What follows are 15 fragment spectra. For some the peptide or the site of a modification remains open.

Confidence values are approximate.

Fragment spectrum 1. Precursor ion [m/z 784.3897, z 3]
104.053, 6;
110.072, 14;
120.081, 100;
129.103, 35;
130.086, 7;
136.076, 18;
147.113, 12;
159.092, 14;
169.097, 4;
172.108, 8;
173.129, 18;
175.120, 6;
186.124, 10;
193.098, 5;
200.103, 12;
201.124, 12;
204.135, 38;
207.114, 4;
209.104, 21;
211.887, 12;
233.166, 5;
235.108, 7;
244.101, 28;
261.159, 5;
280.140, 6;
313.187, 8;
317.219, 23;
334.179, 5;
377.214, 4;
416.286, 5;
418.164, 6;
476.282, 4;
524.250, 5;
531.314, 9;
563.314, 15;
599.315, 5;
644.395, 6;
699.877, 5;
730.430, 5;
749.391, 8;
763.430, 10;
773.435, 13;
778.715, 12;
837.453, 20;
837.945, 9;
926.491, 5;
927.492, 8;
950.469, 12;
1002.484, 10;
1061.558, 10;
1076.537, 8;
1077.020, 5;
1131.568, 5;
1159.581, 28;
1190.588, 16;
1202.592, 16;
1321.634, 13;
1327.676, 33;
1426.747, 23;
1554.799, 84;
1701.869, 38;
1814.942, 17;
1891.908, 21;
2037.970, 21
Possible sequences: {"QAIFSQEDTKFEYSISVTTR isolated at M+1": "fairly confident"}
Modified residues: none; Monoisotopic mass: 2349.1489 Da; Cleavages seen: 8 of 19; Measured neutral mass: 2350.147 Da (M+1 peak); Residues the ladder does not order: Q1-A2, F4-E12, S14-I15
Peaks accounted for:
m/z 120.081: imm F
m/z 136.076: imm Y
m/z 172.108: a2
m/z 175.120: y1
m/z 200.103: b2
m/z 313.187: b3
m/z 377.214: y3
m/z 476.282: y4
m/z 563.314: y5
m/z 763.430: y7
m/z 926.491: y8
m/z 927.492: y8 13C
m/z 2037.970: y17

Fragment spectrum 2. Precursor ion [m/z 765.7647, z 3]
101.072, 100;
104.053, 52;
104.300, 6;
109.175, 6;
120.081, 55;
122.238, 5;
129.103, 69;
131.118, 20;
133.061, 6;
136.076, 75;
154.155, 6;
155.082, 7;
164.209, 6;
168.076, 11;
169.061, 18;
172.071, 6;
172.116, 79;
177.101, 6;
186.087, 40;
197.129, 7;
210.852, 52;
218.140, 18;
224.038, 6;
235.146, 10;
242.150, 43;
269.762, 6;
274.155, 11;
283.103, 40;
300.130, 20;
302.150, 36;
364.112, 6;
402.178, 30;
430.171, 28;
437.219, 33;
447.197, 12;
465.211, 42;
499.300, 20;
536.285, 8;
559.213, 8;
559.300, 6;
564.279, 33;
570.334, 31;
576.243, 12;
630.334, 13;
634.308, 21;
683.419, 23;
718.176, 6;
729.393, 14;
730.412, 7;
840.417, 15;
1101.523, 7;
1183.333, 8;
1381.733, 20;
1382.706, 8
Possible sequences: {"FGAGNILLKPASEGTGVIAGGPVR[Methyl]": "doubtful"}
Measured neutral mass: 2294.272 Da
Peaks accounted for:
m/z 120.081: imm F
m/z 177.101: a2
m/z 430.171: b5-NH3
m/z 447.197: b5
m/z 499.300: y5
m/z 570.334: y6
m/z 683.419: y7
m/z 1381.733: y15

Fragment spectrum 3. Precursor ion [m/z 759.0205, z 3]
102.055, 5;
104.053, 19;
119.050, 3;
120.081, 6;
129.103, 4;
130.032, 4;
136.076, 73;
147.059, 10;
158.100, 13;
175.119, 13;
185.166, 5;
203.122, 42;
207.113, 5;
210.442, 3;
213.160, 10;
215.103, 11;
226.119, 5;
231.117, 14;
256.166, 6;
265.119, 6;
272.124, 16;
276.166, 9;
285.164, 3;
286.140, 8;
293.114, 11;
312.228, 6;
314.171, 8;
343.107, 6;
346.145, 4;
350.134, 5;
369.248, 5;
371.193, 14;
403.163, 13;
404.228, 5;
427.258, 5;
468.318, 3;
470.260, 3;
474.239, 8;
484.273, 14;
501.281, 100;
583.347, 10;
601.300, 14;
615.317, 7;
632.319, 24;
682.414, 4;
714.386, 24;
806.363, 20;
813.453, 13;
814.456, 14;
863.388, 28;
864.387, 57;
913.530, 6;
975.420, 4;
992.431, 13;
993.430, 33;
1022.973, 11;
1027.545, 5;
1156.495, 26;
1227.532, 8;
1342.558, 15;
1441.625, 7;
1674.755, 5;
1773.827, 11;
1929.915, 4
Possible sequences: {"MVDGVVLVVDAYEGC[Propionamide]MPQTR + a sodium ion in place of a proton (+21.982 Da) (site open)": "tentative"}
Measured neutral mass: 2274.040 Da
Peaks accounted for:
m/z 102.055: imm E
m/z 104.053: imm M
m/z 136.076: imm Y
m/z 175.119: y1
m/z 185.166: int. VL-CO
m/z 203.122: a2
m/z 213.160: int. VL
m/z 215.103: int. VD
m/z 226.119: int. PQ
m/z 231.117: b2
m/z 256.166: int. GVV
m/z 265.119: int. YE-CO
m/z 272.124: int. VDG
m/z 276.166: y2
m/z 293.114: int. YE
m/z 312.228: int. VVL
m/z 346.145: b3
m/z 350.134: int. YEG
m/z 369.248: int. GVVL
m/z 371.193: int. VDGV
m/z 403.163: b4
m/z 404.228: y3
m/z 501.281: y4
m/z 601.300: b6
m/z 632.319: y5
m/z 714.386: b7
m/z 806.363: y6
m/z 813.453: b8
m/z 863.388: y7
m/z 992.431: y8
m/z 1022.973: y18^2
m/z 1674.755: y14
m/z 1773.827: y15
m/z 1929.915: y17

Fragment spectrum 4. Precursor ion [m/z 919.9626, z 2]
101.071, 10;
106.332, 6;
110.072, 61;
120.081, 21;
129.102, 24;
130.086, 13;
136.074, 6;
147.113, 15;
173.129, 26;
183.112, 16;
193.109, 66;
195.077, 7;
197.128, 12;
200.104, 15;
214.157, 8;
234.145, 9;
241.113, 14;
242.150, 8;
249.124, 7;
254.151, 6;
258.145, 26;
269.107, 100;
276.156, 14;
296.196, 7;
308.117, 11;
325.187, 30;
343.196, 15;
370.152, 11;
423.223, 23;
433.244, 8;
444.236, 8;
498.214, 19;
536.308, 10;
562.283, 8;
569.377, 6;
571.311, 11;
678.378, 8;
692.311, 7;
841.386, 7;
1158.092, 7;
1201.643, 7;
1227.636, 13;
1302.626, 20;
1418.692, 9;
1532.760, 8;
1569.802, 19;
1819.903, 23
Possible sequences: {"HMTQITEATFAALFEK isolated at M+1": "confident"}
Modified residues: none; Monoisotopic mass: 1836.9080 Da; Cleavages seen: 10 of 15; Measured neutral mass: 1837.911 Da (M+1 peak); Residues the ladder does not order: H1-M2, T6-E7, A8-F10
Peaks accounted for:
m/z 101.071: imm Q
m/z 110.072: imm H
m/z 120.081: imm F
m/z 129.102: y1-H2O
m/z 130.086: y1-NH3
m/z 147.113: y1
m/z 214.157: int. QI-CO
m/z 241.113: a2
m/z 242.150: int. QI
m/z 249.124: int. TF
m/z 258.145: y2-H2O
m/z 269.107: b2
m/z 276.156: y2
m/z 325.187: int. TQI-H2O
m/z 343.196: int. TQI
m/z 370.152: b3
m/z 423.223: y3
m/z 498.214: b4
m/z 536.308: y4
m/z 678.378: y6
m/z 841.386: b7
m/z 1227.636: y11
m/z 1302.626: b12
m/z 1569.802: y14

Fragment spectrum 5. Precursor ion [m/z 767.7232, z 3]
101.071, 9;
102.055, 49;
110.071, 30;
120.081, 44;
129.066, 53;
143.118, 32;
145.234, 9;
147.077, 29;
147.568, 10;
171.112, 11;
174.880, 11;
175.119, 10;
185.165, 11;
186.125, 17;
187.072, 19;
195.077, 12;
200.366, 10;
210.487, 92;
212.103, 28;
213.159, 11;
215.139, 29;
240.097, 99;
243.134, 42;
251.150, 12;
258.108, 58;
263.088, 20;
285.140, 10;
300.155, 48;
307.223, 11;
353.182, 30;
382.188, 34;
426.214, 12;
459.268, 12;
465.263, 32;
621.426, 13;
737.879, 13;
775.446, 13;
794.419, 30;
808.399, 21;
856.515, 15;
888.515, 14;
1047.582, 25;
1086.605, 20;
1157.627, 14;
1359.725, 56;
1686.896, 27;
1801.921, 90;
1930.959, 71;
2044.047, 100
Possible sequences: {"EQLEDVLDTLTDRE[Methyl]ENVLR": "doubtful", "EQLEDVLDTLTDREE[Methyl]NVLR": "doubtful", "EQLEDVLDTLTDR[Methyl]EENVLR": "doubtful"}
Same sequence; the site is what is uncertain.
Measured neutral mass: 2300.148 Da
Peaks accounted for, taking the likeliest candidate:
m/z 101.071: imm Q
m/z 102.055: a1
m/z 175.119: y1
m/z 185.165: int. VL-CO
m/z 213.159: int. VL
m/z 215.139: int. TL
m/z 240.097: b2-H2O
m/z 243.134: int. LE
m/z 258.108: b2
m/z 353.182: b3-H2O
m/z 465.263: y7^2
m/z 737.879: y12^2
m/z 794.419: y13^2
m/z 1359.725: y11
m/z 1686.896: y14
m/z 1801.921: y15
m/z 1930.959: y16
m/z 2044.047: y17

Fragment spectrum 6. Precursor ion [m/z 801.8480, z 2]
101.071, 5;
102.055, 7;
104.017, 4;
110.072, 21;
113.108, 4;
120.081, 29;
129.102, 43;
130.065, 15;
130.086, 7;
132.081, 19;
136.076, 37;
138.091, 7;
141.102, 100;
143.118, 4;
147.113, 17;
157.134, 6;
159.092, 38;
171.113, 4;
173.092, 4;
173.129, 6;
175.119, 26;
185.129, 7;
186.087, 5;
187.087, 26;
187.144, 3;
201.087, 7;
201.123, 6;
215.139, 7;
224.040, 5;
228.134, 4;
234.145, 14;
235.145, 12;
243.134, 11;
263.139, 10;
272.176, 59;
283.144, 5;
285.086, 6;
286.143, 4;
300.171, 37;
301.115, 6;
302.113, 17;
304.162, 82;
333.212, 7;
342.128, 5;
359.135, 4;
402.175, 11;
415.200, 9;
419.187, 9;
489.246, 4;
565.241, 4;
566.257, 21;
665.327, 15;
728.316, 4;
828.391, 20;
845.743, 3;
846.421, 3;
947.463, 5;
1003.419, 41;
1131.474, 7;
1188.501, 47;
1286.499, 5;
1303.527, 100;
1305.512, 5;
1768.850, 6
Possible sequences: {"LWDGQ[+0.9840]C[+71.0371]YVFDER": "fairly confident"}
Measured neutral mass: 1601.681 Da
Peaks accounted for:
m/z 102.055: imm E
m/z 120.081: imm F
m/z 136.076: imm Y
m/z 159.092: imm W
m/z 175.119: y1
m/z 235.145: int. YV-CO
m/z 263.139: int. YV
m/z 272.176: a2
m/z 300.171: b2
m/z 302.113: int. WD
m/z 304.162: y2
m/z 359.135: int. WDG
m/z 415.200: b3
m/z 419.187: y3
m/z 566.257: y4
m/z 665.327: y5
m/z 828.391: y6
m/z 1131.474: y8
m/z 1188.501: y9
m/z 1286.499: y10-NH3
m/z 1303.527: y10

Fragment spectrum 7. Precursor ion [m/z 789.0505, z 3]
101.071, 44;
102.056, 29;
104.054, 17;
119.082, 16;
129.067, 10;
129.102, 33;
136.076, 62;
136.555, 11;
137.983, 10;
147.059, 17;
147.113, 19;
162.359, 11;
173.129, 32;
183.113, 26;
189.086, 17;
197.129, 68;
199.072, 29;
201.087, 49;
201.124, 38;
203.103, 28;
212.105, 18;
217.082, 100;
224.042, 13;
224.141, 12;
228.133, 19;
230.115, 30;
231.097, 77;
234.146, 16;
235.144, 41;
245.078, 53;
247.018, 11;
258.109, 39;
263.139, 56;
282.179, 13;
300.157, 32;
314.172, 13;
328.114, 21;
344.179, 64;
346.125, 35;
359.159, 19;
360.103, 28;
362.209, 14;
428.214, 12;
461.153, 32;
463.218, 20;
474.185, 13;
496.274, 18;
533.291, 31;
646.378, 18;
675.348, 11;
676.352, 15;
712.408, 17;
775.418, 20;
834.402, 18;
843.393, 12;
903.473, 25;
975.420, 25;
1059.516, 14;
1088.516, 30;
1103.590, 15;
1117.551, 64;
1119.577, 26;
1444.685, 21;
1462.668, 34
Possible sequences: {"LRGEESN[+0.9840]GMIC[+71.0371]SLQELGIESK": "tentative"}
Measured neutral mass: 2364.130 Da
Peaks accounted for:
m/z 101.071: imm Q
m/z 102.056: imm E
m/z 104.054: imm M
m/z 129.102: y1-H2O
m/z 147.113: y1
m/z 234.146: y2
m/z 533.291: y5
m/z 646.378: y6
m/z 775.418: y7
m/z 903.473: y8
m/z 975.420: b9
m/z 1088.516: b10
m/z 1103.590: y10
m/z 1462.668: b13

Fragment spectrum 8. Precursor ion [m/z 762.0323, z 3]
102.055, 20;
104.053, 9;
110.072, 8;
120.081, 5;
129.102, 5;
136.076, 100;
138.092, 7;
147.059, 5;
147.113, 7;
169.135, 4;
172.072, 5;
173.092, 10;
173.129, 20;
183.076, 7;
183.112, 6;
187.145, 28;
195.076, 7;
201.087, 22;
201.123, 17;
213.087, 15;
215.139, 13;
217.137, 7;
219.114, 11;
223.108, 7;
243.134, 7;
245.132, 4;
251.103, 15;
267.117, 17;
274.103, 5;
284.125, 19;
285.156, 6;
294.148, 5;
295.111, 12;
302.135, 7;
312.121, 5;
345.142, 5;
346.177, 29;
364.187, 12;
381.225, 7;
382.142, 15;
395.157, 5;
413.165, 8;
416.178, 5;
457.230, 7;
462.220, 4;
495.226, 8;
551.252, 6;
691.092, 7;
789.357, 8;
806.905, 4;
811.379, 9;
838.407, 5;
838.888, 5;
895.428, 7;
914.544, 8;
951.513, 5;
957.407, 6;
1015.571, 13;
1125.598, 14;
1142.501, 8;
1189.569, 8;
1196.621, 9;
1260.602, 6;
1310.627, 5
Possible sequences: {"ISYMLADSAAAC[+71.0371]LLTHQEM[+15.9949]K isolated at M+1": "fairly confident"}
Measured neutral mass: 2283.075 Da (M+1 peak)
Peaks accounted for:
m/z 102.055: imm E
m/z 104.053: imm M
m/z 110.072: imm H
m/z 129.102: y1-H2O
m/z 136.076: imm Y
m/z 147.113: y1
m/z 173.129: a2
m/z 183.112: b2-H2O
m/z 201.123: b2
m/z 274.103: int. ADS
m/z 294.148: y2
m/z 345.142: int. ADSA
m/z 346.177: b3-H2O
m/z 364.187: b3
m/z 382.142: int. SYM
m/z 495.226: b4
m/z 551.252: y4
m/z 789.357: y6
m/z 838.407: y15^2
m/z 1189.569: y9
m/z 1260.602: y10

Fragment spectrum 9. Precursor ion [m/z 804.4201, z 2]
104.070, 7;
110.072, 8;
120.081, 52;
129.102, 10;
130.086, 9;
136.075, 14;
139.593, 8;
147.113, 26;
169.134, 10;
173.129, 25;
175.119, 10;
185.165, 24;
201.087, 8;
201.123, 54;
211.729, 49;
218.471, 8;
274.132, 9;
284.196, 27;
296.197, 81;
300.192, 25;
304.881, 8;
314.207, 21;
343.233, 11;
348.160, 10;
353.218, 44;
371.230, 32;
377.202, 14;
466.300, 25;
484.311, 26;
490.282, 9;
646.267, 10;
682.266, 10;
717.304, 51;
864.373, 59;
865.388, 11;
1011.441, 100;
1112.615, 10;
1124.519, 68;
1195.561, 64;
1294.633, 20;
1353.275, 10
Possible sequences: {"ISIVALFFAN[Ammonia-loss]GDTEK": "leaning"}
Measured neutral mass: 1606.826 Da
Peaks accounted for:
m/z 120.081: imm F
m/z 129.102: y1-H2O
m/z 130.086: y1-NH3
m/z 147.113: y1
m/z 173.129: a2
m/z 201.123: b2
m/z 284.196: int. IVA
m/z 296.197: b3-H2O
m/z 300.192: int. SIV
m/z 314.207: b3
m/z 371.230: int. SIVA
m/z 377.202: y3
m/z 466.300: b5-H2O
m/z 484.311: b5
m/z 646.267: y6
m/z 717.304: y7
m/z 864.373: y8
m/z 1011.441: y9
m/z 1124.519: y10
m/z 1195.561: y11
m/z 1294.633: y12

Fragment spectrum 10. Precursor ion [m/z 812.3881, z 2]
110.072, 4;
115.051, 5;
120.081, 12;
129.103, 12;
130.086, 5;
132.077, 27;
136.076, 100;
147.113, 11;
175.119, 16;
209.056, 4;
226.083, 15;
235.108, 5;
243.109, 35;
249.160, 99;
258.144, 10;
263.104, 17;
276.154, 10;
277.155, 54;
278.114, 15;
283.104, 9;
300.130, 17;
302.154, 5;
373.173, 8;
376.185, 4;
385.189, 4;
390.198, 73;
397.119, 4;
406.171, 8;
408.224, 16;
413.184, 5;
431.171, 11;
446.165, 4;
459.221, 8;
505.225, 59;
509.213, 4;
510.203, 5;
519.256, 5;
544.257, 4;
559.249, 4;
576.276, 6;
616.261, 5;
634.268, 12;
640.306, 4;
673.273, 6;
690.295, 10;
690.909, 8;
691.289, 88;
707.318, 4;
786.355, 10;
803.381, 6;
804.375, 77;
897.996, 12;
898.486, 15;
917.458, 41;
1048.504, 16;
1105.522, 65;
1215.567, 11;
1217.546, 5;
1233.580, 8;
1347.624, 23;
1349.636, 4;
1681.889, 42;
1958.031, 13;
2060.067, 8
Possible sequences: {"LYNQGMILGEN[Deamidated]NEK": "confident"}
Modified residues: deamidation on N11; Monoisotopic mass: 1622.7610 Da; Cleavages seen: 12 of 13; Measured neutral mass: 1622.762 Da; Residues the ladder does not order: L1-Y2
Peaks accounted for:
m/z 129.103: y1-H2O
m/z 130.086: y1-NH3
m/z 136.076: imm Y
m/z 147.113: y1
m/z 243.109: int. NQ
m/z 249.160: a2
m/z 258.144: y2-H2O
m/z 276.154: y2
m/z 277.155: b2
m/z 278.114: int. YN
m/z 300.130: int. NQG
m/z 302.154: int. GMI
m/z 373.173: y3-NH3
m/z 390.198: y3
m/z 406.171: int. YNQ
m/z 431.171: int. NQGM
m/z 505.225: y4
m/z 519.256: b4
m/z 544.257: y10-H2O^2
m/z 559.249: b5-NH3
m/z 576.276: b5
m/z 616.261: y5-H2O
m/z 634.268: y5
m/z 673.273: y6-H2O
m/z 690.295: b6-NH3
m/z 691.289: y6
m/z 707.318: b6
m/z 803.381: precursor-H2O^2
m/z 804.375: y7
m/z 917.458: y8
m/z 1048.504: y9
m/z 1105.522: y10
m/z 1215.567: y11-H2O
m/z 1217.546: b11-NH3
m/z 1233.580: y11
m/z 1347.624: y12

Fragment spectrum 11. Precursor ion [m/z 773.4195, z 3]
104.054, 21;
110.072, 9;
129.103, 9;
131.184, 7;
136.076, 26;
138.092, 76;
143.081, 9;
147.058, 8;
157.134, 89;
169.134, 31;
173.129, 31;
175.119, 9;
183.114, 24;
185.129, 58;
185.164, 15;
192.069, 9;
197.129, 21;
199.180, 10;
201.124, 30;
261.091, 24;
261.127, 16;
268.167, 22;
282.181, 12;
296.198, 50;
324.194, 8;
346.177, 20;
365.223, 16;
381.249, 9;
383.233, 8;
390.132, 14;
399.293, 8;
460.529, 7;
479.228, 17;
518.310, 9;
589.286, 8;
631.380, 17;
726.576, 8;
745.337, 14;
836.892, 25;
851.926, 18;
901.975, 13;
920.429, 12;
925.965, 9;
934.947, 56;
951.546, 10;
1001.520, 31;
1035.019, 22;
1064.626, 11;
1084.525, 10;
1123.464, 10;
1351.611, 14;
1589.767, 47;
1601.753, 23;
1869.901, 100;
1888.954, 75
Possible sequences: {"VTIISVIPSIDTGVC[+71.0371]DAQTRR isolated at M+3": "fairly confident"}
Measured neutral mass: 2317.237 Da (M+3 peak)
Peaks accounted for:
m/z 173.129: a2
m/z 175.119: y1
m/z 183.114: b2-H2O
m/z 201.124: b2
m/z 296.198: b3-H2O
m/z 589.286: y10^2
m/z 851.926: y15^2
m/z 920.429: y7
m/z 1001.520: y18^2
m/z 1589.767: y14
m/z 1888.954: y17

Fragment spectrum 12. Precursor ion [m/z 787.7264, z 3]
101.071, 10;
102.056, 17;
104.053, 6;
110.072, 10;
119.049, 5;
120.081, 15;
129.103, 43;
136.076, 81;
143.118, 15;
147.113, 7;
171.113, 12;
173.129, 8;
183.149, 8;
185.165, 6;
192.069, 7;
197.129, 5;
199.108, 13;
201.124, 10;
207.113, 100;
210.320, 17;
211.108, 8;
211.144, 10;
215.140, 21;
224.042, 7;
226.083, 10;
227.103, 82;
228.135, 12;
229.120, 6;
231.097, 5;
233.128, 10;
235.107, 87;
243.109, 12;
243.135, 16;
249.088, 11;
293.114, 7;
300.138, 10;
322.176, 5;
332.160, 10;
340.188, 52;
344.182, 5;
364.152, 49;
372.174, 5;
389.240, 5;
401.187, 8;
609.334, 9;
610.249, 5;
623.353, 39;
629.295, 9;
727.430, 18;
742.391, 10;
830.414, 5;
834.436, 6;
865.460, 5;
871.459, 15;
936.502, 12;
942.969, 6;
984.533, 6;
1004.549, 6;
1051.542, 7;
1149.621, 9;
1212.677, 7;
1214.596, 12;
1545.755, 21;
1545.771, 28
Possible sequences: none found
Measured neutral mass: 2360.157 Da

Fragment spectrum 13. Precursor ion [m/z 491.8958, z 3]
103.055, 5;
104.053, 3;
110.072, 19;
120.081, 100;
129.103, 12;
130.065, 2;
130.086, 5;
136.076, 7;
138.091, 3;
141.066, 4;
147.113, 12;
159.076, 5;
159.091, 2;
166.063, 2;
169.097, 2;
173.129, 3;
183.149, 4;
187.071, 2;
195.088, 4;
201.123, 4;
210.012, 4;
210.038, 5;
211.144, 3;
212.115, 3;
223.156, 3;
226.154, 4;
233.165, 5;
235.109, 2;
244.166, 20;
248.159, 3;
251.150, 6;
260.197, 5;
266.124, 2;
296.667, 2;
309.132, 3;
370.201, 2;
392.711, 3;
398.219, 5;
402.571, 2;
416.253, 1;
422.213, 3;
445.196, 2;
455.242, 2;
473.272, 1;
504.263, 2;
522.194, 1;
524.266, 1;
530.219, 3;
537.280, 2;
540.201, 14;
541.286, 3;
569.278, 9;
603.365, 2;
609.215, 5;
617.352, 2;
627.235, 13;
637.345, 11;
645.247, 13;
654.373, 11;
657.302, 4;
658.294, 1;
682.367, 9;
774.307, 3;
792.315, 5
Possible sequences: {"FLHGNLFDFDPK plus an aluminium ion in place of three protons (+23.958 Da), site not determined": "fairly confident"}
Measured neutral mass: 1472.666 Da
Peaks accounted for:
m/z 110.072: imm H
m/z 120.081: imm F
m/z 129.103: y1-H2O
m/z 130.086: y1-NH3
m/z 147.113: y1
m/z 195.088: int. HG
m/z 223.156: int. LH-CO
m/z 226.154: y2-H2O
m/z 233.165: a2
m/z 244.166: y2
m/z 251.150: int. LH
m/z 309.132: int. HGN
m/z 398.219: b3
m/z 422.213: int. LHGN
m/z 455.242: b4
m/z 530.219: y4
m/z 541.286: a5
m/z 569.278: b5
m/z 627.235: y5-H2O
m/z 645.247: y5
m/z 654.373: a6
m/z 682.367: b6
m/z 774.307: y6-H2O
m/z 792.315: y6

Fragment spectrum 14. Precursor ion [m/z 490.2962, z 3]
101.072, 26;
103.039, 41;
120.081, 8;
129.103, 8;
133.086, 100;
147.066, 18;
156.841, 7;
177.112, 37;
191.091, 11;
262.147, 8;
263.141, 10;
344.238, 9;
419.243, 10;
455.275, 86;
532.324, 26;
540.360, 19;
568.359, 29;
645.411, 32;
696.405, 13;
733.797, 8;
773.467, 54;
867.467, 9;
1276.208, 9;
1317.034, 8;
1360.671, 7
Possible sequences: {"RIGQLQQLIRPF": "confident"}
Modified residues: none; Monoisotopic mass: 1467.8674 Da; Cleavages seen: 7 of 11; Measured neutral mass: 1467.867 Da; Termini: one end was not made by the enzyme; Residues the ladder does not order: R1-Q4, P11-F12
Peaks accounted for:
m/z 101.072: imm Q
m/z 120.081: imm F
m/z 263.141: y2
m/z 419.243: y3
m/z 455.275: b4
m/z 532.324: y4
m/z 540.360: a5
m/z 568.359: b5
m/z 645.411: y5
m/z 696.405: b6
m/z 773.467: y6

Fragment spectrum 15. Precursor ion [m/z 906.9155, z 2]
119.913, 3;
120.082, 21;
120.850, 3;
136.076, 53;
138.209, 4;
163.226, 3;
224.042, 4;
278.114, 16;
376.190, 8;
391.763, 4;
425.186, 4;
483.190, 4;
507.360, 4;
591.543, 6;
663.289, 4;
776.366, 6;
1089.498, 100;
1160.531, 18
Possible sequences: {"GGYFDLAPTDLGE[+14.0157]NC[+71.0371]R": "doubtful"}
Measured neutral mass: 1811.816 Da
Peaks accounted for:
m/z 120.082: imm F
m/z 136.076: imm Y
m/z 278.114: b3
m/z 376.190: int. FDL
m/z 425.186: b4
m/z 483.190: int. GYFD
m/z 663.289: y5
m/z 776.366: y6
m/z 1089.498: y9
m/z 1160.531: y10

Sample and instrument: The sample was obtained from Bacillus subtilis subsp. subtilis str. 168. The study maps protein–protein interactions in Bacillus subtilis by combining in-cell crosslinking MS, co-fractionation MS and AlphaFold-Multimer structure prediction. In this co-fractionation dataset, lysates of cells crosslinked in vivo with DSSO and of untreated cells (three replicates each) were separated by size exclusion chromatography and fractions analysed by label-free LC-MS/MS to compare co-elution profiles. Proteins were proteolysed with trypsin. The instrument was Q Exactive.